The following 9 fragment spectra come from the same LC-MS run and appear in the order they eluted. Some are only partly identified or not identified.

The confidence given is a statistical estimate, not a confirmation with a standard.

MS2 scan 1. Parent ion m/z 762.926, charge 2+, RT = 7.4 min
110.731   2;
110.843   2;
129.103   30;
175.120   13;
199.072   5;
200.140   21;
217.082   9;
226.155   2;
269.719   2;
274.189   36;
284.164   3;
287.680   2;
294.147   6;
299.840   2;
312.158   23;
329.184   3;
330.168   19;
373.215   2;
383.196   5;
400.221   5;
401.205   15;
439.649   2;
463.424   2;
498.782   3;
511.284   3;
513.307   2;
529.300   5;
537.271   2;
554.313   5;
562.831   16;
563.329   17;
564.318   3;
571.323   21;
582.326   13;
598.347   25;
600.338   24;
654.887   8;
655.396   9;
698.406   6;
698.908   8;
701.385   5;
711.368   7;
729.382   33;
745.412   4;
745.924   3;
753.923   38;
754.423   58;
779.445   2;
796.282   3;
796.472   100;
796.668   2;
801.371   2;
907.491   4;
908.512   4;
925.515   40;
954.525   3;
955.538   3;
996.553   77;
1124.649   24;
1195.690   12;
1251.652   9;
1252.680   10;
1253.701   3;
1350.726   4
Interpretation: ESIAKAEPKPAEVR
Estimated confidence: 99%
Monoisotopic mass: 1523.8308 Da | Protein: Beta-defensin antibiotic antimicrobial defensin beta signal defensin bd-32 defb-32 (DEACI_2519, A0A8S0W8J0) | Residues the ladder does not order: P8-K9, P10-E12
What each peak is:
y1 +R: 175.120
y2 +V: 274.189
y5 +PAE: 571.323
y7 +PK: 796.472
y8 +E: 925.515
y9 +A: 996.553
y9^2: 498.782
y10 +K: 1124.649
y10^2: 562.831
y11 +A: 1195.690
y11^2: 598.347
y12^2 +I: 654.887
y13^2 +S: 698.406
b2 +ES: 217.082
b3 +I: 330.168
b4 +A: 401.205
b5 +K: 529.300
b6 +A: 600.338
b7 +E: 729.382
b9 +PK: 954.525
b13: 1350.726
y7-NH3: 779.445
y10-NH3^2: 554.313
b2-H2O: 199.072
b3-H2O: 312.158
b4-H2O: 383.196
b6-H2O: 582.326
b7-H2O: 711.368
a7: 701.385
parent-H2O^2: 753.923
internal AK: 200.140
internal PK: 226.155
internal KAE: 329.184
internal AKAE: 400.221
y10^2+i: 563.329
y13^2+i: 698.908
parent-H2O^2+i: 754.423

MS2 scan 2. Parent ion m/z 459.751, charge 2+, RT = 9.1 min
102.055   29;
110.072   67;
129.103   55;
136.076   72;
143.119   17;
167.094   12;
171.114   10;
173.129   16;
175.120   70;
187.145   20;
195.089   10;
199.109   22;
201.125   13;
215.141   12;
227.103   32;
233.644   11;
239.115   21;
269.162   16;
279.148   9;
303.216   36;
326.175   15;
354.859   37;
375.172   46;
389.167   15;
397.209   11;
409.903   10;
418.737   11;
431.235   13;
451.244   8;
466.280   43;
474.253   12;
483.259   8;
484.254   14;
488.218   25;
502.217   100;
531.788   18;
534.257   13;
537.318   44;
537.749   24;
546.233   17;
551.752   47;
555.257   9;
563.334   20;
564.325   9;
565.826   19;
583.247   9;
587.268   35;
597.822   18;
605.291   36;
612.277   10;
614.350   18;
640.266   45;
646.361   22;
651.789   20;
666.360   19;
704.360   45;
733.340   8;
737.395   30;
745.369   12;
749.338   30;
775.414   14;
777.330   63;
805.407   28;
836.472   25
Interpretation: ITVAEETR
Estimated confidence: 99%
Monoisotopic mass: 917.4818 Da | Protein: Quinolinate synthase (nadA, A0A8S0X3A6) | Residues the ladder does not order: E5-T7
What each peak is:
y1 +R: 175.120
y4 +EET: 534.257
y5 +A: 605.291
y6 +V: 704.360
y7 +T: 805.407
b2 +IT: 215.141
a2: 187.145
imm E: 102.055

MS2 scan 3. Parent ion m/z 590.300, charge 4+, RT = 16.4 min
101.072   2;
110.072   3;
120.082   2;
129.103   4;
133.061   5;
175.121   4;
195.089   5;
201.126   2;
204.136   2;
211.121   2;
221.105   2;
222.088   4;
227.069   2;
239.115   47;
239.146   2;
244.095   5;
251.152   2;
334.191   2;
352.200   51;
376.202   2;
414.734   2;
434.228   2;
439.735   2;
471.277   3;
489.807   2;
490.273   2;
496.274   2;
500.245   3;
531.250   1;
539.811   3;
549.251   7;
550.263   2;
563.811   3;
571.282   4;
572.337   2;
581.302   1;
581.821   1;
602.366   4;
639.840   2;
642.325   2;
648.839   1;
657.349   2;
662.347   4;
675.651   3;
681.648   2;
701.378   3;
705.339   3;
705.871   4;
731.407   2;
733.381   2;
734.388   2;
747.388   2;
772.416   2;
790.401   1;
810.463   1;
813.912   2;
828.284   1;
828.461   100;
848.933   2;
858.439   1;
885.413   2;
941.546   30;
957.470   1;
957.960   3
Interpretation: ISGEVHRLPGYSNTNALDTEGK
Estimated confidence: 90%
Monoisotopic mass: 2357.1612 Da | Protein: Nitrate reductase (DEACI_2562, A0A8S0WZB7) | Residues the ladder does not order: I1-S2, G3-R7, L8-S12, T14-N15, T19-E20, G21-K22
What each peak is:
y2 +GK: 204.136
y4 +TE: 434.228
y5 +D: 549.251
y6 +L: 662.347
y7 +A: 733.381
y15^2: 790.401
b2 +IS: 201.126
b12^2: 648.839
b13^2 +N: 705.871
b16^2 +TNA: 848.933
b18^3 +LD: 642.325
y1-H2O: 129.103
y5-H2O: 531.250
b12-H2O^2: 639.840
b14-H2O^2: 747.388
imm H: 110.072
Further peaks fit a co-eluting peptide: THLPEGVLTGR (2+, m/z 590.33): y1 175.121, b2 239.115, b3 352.200, y6 602.366, y7 731.407, b7 734.388, y8 828.461, y9 941.546

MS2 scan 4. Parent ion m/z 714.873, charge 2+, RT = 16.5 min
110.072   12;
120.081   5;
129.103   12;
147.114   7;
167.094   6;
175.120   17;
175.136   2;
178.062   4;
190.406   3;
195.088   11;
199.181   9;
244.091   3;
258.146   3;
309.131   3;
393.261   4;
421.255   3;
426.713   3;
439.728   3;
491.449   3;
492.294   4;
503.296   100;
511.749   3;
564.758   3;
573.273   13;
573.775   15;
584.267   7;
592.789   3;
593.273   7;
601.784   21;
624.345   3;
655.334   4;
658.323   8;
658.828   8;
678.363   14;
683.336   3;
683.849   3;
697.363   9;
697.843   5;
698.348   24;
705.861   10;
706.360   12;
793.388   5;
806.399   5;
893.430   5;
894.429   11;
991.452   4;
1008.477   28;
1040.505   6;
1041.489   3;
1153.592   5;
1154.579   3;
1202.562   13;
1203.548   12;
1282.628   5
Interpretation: LIGHNTDGEGFIR
Estimated confidence: 99%
Monoisotopic mass: 1427.7157 Da | Protein: Multifunctional fusion protein (aroK, A0A8S0WYP1) | Residues the ladder does not order: G8-E9, G10-I12
What each peak is:
y1 +R: 175.120
y4 +GFI: 492.294
y6 +GE: 678.363
y7 +D: 793.388
y8 +T: 894.429
y9 +N: 1008.477
y10^2 +H: 573.273
y11 +G: 1202.562
y11^2: 601.784
y12^2 +I: 658.323
b4: 421.255
y9-NH3: 991.452
y10-NH3^2: 564.758
y11-NH3^2: 593.273
a2: 199.181
a4: 393.261
parent-H2O^2: 705.861
parent-NH3^2: 706.360
internal GH-CO: 167.094
internal GH: 195.088
internal GEG: 244.091
internal GHN: 309.131
imm H: 110.072
imm F: 120.081
y10^2+i: 573.775
y12^2+i: 658.828

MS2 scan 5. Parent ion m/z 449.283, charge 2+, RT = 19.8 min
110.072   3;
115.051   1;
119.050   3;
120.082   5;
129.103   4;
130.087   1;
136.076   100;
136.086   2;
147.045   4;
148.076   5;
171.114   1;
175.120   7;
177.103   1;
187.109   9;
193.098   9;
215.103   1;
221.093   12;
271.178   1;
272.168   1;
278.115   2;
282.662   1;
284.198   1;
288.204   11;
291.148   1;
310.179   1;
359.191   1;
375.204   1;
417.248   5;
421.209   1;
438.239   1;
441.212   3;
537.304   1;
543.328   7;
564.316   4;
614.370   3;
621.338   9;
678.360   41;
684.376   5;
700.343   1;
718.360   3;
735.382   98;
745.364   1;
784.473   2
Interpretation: LGLAPSALR
Estimated confidence: 90%
Monoisotopic mass: 896.5444 Da | Protein: Flagellar Assembly Protein A N-terminal region domain-containing protein (DEACI_0234, A0A8S0WHV0) | Residues the ladder does not order: P5-A7
What each peak is:
y1 +R: 175.120
y2 +L: 288.204
y5 +PSA: 543.328
y5^2: 272.168
y6 +A: 614.370
y8 +GL: 784.473
b2 +LG: 171.114
b3 +L: 284.198
y2-NH3: 271.178
Further peaks fit a co-eluting peptide: YGGGFEIR (2+, m/z 449.72): b2 221.093, b3 278.115, y3 417.248, y4 564.316, y5 621.338, y6 678.360, y7 735.382

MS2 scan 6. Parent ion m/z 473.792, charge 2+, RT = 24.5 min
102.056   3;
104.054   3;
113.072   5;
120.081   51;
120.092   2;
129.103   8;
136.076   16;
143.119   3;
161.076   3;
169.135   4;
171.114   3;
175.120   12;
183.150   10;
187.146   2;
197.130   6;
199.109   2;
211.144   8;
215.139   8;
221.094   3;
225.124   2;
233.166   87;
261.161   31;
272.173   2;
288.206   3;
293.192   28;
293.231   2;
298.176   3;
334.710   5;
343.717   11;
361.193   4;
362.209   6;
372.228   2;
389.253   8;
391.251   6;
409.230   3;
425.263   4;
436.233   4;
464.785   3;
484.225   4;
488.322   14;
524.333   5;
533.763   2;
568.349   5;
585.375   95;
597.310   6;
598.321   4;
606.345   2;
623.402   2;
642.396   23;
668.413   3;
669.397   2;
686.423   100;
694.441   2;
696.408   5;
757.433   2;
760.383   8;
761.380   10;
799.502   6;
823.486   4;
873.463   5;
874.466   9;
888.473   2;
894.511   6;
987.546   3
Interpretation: FITPVTLR
Estimated confidence: 99%
Monoisotopic mass: 945.5648 Da | Protein: Coenzyme A biosynthesis bifunctional protein CoaBC (coaBC, A0A8S0X0Y0) | Residues the ladder does not order: none
What each peak is:
y1 +R: 175.120
y2 +L: 288.206
y3 +T: 389.253
y4 +V: 488.322
y5 +P: 585.375
y5^2: 293.192
y6 +T: 686.423
y6^2: 343.717
y7 +I: 799.502
b2 +FI: 261.161
b3 +T: 362.209
y3-NH3: 372.228
y5-NH3: 568.349
y6-H2O: 668.413
y6-NH3: 669.397
y6-H2O^2: 334.710
y7-H2O^2: 391.251
a2: 233.166
parent-H2O^2: 464.785
internal PV-CO: 169.135
internal TP-CO: 171.114
internal IT-CO: 187.146
internal PV: 197.130
internal TP: 199.109
internal IT: 215.139
internal TPV: 298.176
imm F: 120.081
Further peaks fit a co-eluting peptide: VGEQIAEAVVLHR (3+, m/z 474.27): y3 425.263, y4 524.333, b6 598.321, y5 623.402, y6 694.441, y7 823.486

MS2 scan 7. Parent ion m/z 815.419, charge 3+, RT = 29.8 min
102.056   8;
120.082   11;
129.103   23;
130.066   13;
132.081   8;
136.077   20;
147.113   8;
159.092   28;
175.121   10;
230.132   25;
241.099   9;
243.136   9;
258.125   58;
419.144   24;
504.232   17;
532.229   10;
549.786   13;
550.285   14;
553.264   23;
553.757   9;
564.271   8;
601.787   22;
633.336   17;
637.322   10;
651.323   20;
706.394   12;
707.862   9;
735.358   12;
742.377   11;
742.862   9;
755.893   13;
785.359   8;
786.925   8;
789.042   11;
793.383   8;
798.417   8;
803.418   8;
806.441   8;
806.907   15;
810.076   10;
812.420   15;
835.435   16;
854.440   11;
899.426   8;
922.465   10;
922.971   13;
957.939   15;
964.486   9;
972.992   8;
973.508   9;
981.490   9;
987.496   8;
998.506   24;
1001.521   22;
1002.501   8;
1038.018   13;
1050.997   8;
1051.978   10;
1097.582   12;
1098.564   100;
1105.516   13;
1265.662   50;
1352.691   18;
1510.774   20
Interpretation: WAIETGYIGTSPAVYETAQMKK
Estimated confidence: 99%
Monoisotopic mass: 2443.2093 Da | Protein: Bacterial extracellular solute-binding protein (DEACI_0178, A0A8S0WDU3) | Residues the ladder does not order: W1-A2, I3-E4, G6-Y7, G9-T10, P12-A13, T17-K21
What each peak is:
y1 +K: 147.113
y6: 706.394
y7 +E: 835.435
y8 +Y: 998.506
y9 +V: 1097.582
y11 +PA: 1265.662
y11^2: 633.336
y12 +S: 1352.691
y14 +GT: 1510.774
y14^2: 755.893
y15^2 +I: 812.420
y17^2 +GY: 922.465
y18^2 +T: 972.992
b2 +WA: 258.125
y1-H2O: 129.103
y8-NH3: 981.490
y15-H2O^2: 803.418
y18-NH3^2: 964.486
a2: 230.132
imm E: 102.056
imm Y: 136.077
imm W: 159.092
y17^2+i: 922.971
Further peaks fit a co-eluting peptide: SSEDLPFSTIYSQR (2+, m/z 815.40): y1 175.121, b4 419.144, b5 532.229, y7 854.440, y9 1098.564

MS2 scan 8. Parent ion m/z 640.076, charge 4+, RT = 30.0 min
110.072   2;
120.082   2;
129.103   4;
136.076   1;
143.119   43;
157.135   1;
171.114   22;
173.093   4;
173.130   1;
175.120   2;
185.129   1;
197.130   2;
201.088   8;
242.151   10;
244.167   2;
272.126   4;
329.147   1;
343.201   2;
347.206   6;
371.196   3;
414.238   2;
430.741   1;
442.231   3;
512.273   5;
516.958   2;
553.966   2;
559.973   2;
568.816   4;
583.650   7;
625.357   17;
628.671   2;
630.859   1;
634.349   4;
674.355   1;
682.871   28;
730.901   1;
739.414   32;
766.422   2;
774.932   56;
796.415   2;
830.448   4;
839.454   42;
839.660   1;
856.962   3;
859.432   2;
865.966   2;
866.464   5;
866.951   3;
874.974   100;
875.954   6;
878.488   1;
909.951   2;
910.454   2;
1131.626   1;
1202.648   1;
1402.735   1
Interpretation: RQDGPGKPSRWEEFTIEYHPK
Estimated confidence: 60%
What each peak is:
y2 +PK: 244.167
y14^2: 909.951
y1-H2O: 129.103
imm H: 110.072
imm F: 120.082
imm Y: 136.076
y14^2+i: 910.454

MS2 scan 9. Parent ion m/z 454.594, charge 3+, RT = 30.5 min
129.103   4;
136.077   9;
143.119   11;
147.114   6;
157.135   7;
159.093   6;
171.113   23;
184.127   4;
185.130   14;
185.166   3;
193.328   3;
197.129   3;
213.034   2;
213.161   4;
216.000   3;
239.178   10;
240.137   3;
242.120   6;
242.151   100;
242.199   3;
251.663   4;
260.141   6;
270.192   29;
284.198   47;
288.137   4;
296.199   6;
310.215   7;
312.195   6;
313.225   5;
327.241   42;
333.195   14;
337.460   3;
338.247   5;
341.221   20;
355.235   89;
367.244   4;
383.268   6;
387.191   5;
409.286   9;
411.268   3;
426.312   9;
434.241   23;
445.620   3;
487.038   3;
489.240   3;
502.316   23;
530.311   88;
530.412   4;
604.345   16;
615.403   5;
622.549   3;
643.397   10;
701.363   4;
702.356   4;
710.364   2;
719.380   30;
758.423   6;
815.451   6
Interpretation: RLPYLDGITWK
Estimated confidence: 99%
Monoisotopic mass: 1360.7503 Da | Protein: Heme-binding protein A (DEACI_0294, A0A8S0W1P5) | Residues the ladder does not order: R1-L2
What each peak is:
y1 +K: 147.114
y2 +W: 333.195
y3 +T: 434.241
y5 +GI: 604.345
y6 +D: 719.380
b2 +RL: 270.192
b3 +P: 367.244
b3^2: 184.127
b4 +Y: 530.311
b5 +L: 643.397
b6 +D: 758.423
b7 +G: 815.451
y1-H2O: 129.103
y6-H2O: 701.363
y6-NH3: 702.356
a2: 242.199
a4: 502.316
a5: 615.403
internal DGIT: 387.191
internal PYLD: 489.240
imm Y: 136.077
imm W: 159.093

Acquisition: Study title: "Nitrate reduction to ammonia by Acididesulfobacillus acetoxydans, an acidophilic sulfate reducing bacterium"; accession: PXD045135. The sample is from Acididesulfobacillus acetoxydans. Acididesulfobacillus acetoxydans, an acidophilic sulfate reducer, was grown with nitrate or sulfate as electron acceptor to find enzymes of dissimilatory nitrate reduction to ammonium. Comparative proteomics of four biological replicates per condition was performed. Sample details: strain: DSM 29876; material: cells; medium: anoxic basal medium with glycerol and yeast extract; time: mid-exponential phase; treatment: nitrate as electron acceptor (20 mM nitrate). Protease used: trypsin. The peptide ions were fragmented by HCD; the mass spectrometer was Orbitrap Exploris 480.